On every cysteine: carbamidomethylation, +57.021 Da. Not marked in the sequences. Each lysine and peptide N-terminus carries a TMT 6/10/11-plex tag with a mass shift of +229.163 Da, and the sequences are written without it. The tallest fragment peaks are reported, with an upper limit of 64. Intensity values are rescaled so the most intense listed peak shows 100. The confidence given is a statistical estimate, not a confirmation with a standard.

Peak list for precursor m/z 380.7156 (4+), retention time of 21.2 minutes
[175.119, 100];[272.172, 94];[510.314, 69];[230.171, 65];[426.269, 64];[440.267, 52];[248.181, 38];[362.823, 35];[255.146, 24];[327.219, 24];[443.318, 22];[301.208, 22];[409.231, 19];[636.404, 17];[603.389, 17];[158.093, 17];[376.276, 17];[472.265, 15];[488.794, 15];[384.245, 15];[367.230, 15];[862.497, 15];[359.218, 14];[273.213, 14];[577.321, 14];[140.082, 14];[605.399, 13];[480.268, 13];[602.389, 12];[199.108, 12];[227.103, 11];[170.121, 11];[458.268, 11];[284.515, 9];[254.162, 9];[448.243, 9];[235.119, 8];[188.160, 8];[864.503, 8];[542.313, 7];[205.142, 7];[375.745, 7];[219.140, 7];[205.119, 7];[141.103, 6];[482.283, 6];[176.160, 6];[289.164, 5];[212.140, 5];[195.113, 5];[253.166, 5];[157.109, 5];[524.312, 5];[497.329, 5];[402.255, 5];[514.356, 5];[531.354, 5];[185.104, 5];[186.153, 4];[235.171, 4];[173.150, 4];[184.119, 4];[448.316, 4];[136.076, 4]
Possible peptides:
#1 AM(ox)IRPEPAHPR [99%]
Modified residues: oxidation on M2
Chemical formula: C63[13C]4H111N20[15N]O17S
Calculated monoisotopic mass: 1518.8292 Da
Error: +2.7 ppm
Matched intensity: 43%
Observed mass: 1518.833 Da
Peptide ends: one end was not made by the enzyme
Order not shown by the fragments: I3-R4, P5-E6
Annotated peaks:
- y1, 175.12
- y2, 272.17
- intact tag, 230.17
- y2-NH3, 255.15
- b1, 301.21
- y3, 409.23
- y1-NH3, 158.09
- b6 2+, 472.27
- b2-CH4SO, 384.25
- b4 2+, 359.22
- a1, 273.21
- y5, 577.32
- y4, 480.27
- y2-H2O, 254.16
- b2, 448.24
- y3 2+, 205.12
- y5 2+, 289.16
- y1-H2O, 157.11
- b3-CH4SO, 497.33

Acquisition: The sample is from Mus musculus. The sample: material: spinal cord, Triton X-100 insoluble fraction; extract: 0.5% Triton X-100 insoluble fraction. The digesting enzyme was trypsin. Note that the instrument was Orbitrap Fusion Lumos.